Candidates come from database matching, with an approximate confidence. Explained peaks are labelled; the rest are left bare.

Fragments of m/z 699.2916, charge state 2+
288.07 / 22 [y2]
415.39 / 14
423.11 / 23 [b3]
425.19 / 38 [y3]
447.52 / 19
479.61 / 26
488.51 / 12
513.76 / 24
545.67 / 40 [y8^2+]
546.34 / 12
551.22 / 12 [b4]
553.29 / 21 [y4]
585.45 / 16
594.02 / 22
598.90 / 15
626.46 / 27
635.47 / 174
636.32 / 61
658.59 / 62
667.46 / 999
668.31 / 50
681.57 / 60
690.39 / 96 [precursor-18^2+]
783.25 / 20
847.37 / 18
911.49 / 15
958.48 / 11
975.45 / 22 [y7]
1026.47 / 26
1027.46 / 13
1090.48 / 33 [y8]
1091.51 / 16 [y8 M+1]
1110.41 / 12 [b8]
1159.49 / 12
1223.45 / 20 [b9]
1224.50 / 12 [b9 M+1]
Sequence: FC[Carbamidomethyl]DQM[Oxidation]M[Oxidation]QHLR [firm]
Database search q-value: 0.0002
From protein: Transformation/transcription domain-associated protein (TRRAP, Q9Y4A5)
Position in protein: 1463-1472
Protein's organism: Homo sapiens
Measured neutral mass: 1396.569 Da
Order not shown by the fragments: F1-C2

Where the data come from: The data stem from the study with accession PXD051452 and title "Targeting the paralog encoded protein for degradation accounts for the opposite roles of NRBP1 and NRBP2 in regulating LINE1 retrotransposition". The sample was prepared from Homo sapiens. Recorded for this sample: strain: MCF-7; material: cells; extract: immunoprecipitate, in-gel trypsin digest. Digestion protease: trypsin. Fragment masses are of low resolution, good to about 0.5 m/z.